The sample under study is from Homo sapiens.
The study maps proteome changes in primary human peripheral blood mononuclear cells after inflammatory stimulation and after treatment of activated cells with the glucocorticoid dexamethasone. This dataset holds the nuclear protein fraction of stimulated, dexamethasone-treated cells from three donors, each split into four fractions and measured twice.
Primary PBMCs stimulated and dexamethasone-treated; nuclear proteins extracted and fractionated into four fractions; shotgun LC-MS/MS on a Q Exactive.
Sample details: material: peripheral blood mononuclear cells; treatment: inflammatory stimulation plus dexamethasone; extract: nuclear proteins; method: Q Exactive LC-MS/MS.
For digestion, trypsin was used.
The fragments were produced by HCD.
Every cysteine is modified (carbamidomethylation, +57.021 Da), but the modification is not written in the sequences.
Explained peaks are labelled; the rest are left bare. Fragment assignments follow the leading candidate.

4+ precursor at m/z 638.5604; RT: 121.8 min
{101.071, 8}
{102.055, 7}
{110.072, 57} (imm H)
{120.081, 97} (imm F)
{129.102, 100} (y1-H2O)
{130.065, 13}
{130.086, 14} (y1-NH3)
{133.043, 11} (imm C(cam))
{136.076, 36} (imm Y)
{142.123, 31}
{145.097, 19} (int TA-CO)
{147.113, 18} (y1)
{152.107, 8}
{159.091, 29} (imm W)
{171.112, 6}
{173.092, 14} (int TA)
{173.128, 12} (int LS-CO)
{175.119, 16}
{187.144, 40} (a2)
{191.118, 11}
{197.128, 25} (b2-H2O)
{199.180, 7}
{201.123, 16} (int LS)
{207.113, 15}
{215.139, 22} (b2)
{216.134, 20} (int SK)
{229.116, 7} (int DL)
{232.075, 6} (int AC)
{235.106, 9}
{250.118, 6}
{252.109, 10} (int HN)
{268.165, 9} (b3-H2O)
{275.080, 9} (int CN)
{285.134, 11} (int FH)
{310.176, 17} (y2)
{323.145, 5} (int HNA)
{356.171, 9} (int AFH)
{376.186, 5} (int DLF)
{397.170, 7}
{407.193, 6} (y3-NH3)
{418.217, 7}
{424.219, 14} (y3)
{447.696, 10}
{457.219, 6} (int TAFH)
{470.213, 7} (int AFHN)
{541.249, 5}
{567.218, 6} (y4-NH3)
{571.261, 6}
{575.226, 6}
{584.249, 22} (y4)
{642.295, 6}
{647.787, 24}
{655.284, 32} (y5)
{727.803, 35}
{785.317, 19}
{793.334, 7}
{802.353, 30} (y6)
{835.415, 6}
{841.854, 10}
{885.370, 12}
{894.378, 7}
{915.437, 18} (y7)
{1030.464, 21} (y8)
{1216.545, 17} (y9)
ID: ITAFHNAHDLSKWDLFACNYK, near certain, 99%
Modified residues: only the fixed ones | Chemical formula: C117H167N31O32S | Protein match: Cohesin subunit SA-2 (STAG2, Q8N3U4) | Protein positions: 694-714 | Observed mass: 2550.212 Da | Order not fixed by the main ion series: I1-T2, A3-K12